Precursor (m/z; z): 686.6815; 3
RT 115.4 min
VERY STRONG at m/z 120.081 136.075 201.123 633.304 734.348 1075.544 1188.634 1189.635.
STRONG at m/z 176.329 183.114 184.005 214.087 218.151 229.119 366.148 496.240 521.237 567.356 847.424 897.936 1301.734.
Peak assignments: 218.151 y2 +AK, 496.240 y4 +YD, 633.304 y5 +H, 734.348 y6 +T, 847.424 y7 +L, 1075.544 y9 +DI, 1188.634 y10 +I, 1301.734 y11 +I, 229.119 b2 +EV, 521.237 b4-H2O, 201.123 a2, 366.148 internal FM[+15.9949]A, 120.081 imm(F), 136.075 imm(Y), 1189.635 y10 isotope
Proposed peptides:
#1 EVYFM[+15.9949]AIIDILTHYDAK 99%
Backbone bonds with an ion: 9 of 16; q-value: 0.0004; Neutral mass: 2057.023 Da; Order not shown by the fragments: E1-V2, Y3-A6, D9-I10, Y14-D15, A16-K17

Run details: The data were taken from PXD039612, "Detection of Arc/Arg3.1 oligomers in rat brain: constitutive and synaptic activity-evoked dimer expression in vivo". The origin of the sample is Rattus norvegicus. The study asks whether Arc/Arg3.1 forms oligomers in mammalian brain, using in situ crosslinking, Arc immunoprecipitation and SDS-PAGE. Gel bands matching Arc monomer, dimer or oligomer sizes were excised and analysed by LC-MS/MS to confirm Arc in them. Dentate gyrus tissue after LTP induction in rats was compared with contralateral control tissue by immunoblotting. The digestion used trypsin. Recorded with HCD fragmentation (instrument: Orbitrap Exploris 480).